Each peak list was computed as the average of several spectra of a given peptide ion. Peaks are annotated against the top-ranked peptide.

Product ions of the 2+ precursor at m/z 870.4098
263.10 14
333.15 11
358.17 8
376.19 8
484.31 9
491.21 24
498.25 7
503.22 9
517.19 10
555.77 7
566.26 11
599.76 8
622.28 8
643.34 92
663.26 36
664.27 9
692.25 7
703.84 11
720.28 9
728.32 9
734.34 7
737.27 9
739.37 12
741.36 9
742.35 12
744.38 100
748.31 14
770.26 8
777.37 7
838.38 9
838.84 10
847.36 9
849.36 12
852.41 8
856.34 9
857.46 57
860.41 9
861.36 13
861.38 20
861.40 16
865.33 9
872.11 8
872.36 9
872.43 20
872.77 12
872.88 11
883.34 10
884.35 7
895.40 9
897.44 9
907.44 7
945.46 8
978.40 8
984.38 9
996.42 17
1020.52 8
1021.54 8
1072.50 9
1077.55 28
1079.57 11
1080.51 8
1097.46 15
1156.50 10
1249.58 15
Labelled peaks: 643.34 [y5] | 744.38 [y6] | 857.46 [y7] | 1020.52 [y8] | 1077.55 [y9] | 1249.58 [y11] | 739.37 [y13++] | 263.10 [b2] | 491.21 [b4] | 663.26 [b6] | 720.28 [b7] | 883.34 [b8] | 996.42 [b9] | 1097.46 [b10] | 358.17 [b3-H2O] | 865.33 [b8-H2O] | 978.40 [b9-H2O] | 861.40 [precursor-H2O++] | 664.27 [b6 isotope] | 884.35 [b8 isotope] | 1021.54 [y8 isotope]
Suggested sequence: FDLDGDGYITPEELR
How sure: almost certain
Other possibilities: none in contention
Share of listed intensity explained: 54%
Bond coverage: 7 of 14

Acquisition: The biological material was derived from Zea mays. The method of fragmentation was CID.